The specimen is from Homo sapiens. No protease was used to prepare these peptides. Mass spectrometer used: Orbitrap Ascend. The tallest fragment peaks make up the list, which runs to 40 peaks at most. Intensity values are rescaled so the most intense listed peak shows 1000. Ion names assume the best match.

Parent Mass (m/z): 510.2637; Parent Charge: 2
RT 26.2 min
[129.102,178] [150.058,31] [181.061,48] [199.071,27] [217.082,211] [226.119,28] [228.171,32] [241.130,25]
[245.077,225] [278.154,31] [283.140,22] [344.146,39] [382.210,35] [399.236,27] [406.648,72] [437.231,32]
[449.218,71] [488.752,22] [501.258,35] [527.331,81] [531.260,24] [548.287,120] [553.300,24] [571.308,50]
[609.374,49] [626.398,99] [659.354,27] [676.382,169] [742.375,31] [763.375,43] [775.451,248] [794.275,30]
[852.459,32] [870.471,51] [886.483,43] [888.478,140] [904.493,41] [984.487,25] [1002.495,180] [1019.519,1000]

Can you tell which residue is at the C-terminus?
Methionine (M).

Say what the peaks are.
150.058 (y1); 217.082 (a2); 228.171 (internal VK); 245.077 (b2); 278.154 (y2); 344.146 (b3); 399.236 (internal KVGN); 449.218 (y4); 501.258 (p-H2O++); 531.260 (y5-NH3); 548.287 (y5); 553.300 (b5-H2O); 571.308 (b5); 659.354 (y6-NH3); 676.382 (y6); 742.375 (b7); 775.451 (y7); 852.459 (b8-H2O); 870.471 (b8); 886.483 (y8-H2O); 904.493 (y8); 1019.519 (p)

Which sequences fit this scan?
DEVKVGNKM - 99%